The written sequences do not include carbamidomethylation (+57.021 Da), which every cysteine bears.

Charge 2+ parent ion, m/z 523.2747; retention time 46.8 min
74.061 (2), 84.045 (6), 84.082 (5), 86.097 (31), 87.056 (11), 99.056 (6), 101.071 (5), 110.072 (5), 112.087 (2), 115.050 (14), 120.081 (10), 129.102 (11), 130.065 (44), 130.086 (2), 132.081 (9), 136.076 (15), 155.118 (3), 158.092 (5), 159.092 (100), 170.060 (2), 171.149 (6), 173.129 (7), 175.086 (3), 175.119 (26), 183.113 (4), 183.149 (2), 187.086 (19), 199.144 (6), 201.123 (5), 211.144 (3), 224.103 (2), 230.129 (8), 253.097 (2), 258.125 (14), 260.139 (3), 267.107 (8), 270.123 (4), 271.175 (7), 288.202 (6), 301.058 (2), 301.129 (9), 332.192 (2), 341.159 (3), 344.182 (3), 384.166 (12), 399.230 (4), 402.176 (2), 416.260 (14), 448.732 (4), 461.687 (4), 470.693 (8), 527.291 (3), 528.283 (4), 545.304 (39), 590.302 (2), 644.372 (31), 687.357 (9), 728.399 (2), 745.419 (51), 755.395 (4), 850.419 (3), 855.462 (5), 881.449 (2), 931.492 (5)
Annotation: 175.12 [y1 +R]; 288.20 [y2 +L]; 416.26 [y3 +Q]; 545.30 [y4 +E]; 644.37 [y5 +V]; 745.42 [y6 +T]; 931.49 [y7 +W]; 115.05 [b1 +(+43.01)-A]; 301.13 [b2 +W]; 402.18 [b3 +T]; 158.09 [y1-NH3]; 271.18 [y2-NH3]; 527.29 [y4-H2O]; 528.28 [y4-NH3]; 728.40 [y6-NH3]; 384.17 [b3-H2O]; 87.06 [a1]; 173.13 [internal TV-CO]; 183.11 [internal TV-H2O]; 201.12 [internal TV]; 74.06 [imm(T)]; 84.05 [imm(E-H2O)]; 86.10 [imm(L/I)]; 101.07 [imm(Q)]; 112.09 [imm(R-NH3)]; 159.09 [imm(W)]
Peptide call: (+43.01)-AWTVEQLR [0.99]
PTMs: carbamylation on the N-terminus
Calculated mass: 1044.5352 Da
From protein: Peptidyl-prolyl cis-trans isomerase FKBP3 (FKBP3, Q00688)
Precursor neutral mass: 1044.535 Da
Order not fixed by the main ion series: none

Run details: Organism(s): Homo sapiens. Sample conditions: material: lung tissue; clinical group: lung squamous cell carcinoma tumor; method: label-free LC-MS/MS, Q Exactive, basic reversed-phase fractionation; fraction: bRPLC fraction 02. Digestion enzyme: trypsin. Fragmentation mode: HCD.